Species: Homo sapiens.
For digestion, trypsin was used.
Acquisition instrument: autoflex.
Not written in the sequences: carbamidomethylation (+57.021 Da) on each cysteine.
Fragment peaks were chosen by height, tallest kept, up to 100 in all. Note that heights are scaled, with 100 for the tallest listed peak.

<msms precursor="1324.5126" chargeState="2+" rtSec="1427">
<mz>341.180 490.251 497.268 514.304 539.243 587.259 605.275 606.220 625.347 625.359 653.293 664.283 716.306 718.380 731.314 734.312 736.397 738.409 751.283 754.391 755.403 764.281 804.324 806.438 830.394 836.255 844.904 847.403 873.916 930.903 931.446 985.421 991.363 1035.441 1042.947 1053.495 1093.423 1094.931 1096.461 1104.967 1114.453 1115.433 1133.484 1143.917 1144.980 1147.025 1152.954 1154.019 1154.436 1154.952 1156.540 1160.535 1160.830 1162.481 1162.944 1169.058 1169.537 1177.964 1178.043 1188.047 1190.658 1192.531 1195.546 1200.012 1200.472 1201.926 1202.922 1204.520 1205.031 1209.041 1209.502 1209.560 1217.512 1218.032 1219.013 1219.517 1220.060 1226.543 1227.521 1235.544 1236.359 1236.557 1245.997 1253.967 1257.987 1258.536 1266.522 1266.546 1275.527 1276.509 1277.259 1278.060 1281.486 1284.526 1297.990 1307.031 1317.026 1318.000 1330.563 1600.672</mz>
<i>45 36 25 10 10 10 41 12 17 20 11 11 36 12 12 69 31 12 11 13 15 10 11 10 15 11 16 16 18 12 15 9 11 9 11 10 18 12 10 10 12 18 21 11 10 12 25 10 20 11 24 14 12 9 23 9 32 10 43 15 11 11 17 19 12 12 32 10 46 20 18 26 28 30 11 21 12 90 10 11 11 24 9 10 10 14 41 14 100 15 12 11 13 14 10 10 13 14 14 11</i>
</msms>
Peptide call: KPDGVKES[Phospho]T[Phospho]ESS[Phospho]NTTIEDEDVK (confidence 0.25); else KPDGVKES[Phospho]TES[Phospho]S[Phospho]NTTIEDEDVK (confidence 0.25); else KPDGVKES[Phospho]T[Phospho]ES[Phospho]SNTTIEDEDVK (confidence 0.20); else anything else (confidence 0.30)
The site of the modification is ambiguous.
Measured neutral mass: 2647.011 Da
Peak labels for the first candidate:
- 341.180: b3
- 490.251: y4
- 497.268: b5
- 587.259: y5-18
- 605.275: y5
- 625.359: b6
- 716.306: y6-18
- 734.312: y6
- 736.397: b7-18
- 751.283: b13-98^2
- 830.394: y7-17
- 847.403: y7
- 1133.484: b10-98
- 1152.954: b20-98^2
- 1154.436: y19^2
- 1162.944: y20-98^2
- 1201.926: b20^2
- 1202.922: y20-18^2
- 1275.527: prec-98^2
- 1330.563: y11